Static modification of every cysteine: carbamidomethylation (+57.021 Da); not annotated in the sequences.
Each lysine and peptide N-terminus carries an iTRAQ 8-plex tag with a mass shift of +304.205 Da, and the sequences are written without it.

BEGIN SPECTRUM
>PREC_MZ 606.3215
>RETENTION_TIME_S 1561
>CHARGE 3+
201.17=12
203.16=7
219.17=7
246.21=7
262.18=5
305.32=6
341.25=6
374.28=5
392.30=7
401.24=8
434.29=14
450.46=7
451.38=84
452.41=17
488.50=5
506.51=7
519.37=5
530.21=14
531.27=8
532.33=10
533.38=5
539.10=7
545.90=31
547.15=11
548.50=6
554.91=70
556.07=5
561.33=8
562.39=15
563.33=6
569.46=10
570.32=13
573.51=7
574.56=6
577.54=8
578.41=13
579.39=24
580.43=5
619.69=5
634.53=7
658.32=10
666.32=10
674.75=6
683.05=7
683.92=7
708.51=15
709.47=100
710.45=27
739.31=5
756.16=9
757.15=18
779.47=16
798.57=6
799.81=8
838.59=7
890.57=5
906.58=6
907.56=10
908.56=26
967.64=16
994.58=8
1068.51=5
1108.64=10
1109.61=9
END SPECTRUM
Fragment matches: b4 = 709.47; y1 = 451.38; y7(2+) = 554.91; y7-18(2+) = 545.90; b4 M+1 = 710.45; y2 = 579.39; y1 M+1 = 452.41; y2-17 = 562.39; y3 = 708.51; y1-17 = 434.29; b3-18 = 578.41; y7 = 1108.64; b6 = 907.56; b7 = 994.58; y2-18 = 561.33; y6(2+) = 506.51; b1 = 392.30; y2-17 M+1 = 563.33; y2 M+1 = 580.43
Suggested sequence: SM(ox)GLPTSDEQK - 0.99
Modifications: oxidation on M2
Elemental formula: C62[13C]14H129N19[15N]2O27S
Theoretical neutral mass: 1815.9498 Da
Error: -3.9 ppm
Share of listed intensity explained: 55%
Backbone bonds with an ion: 8 of 10
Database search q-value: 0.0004
Protein: Nuclear migration protein nudC (Nudc, Q63525)

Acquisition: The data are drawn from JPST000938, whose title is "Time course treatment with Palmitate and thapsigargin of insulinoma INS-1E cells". Organism: Rattus rattus. Sample details: material: INS-1E insulinoma cells; strain: INS-1E. The digest was prepared with trypsin. For these measurements the instrument was LTQ Orbitrap Velos and fragmentation was done by CID. Low-resolution MS/MS; allow 0.5 m/z on fragment masses.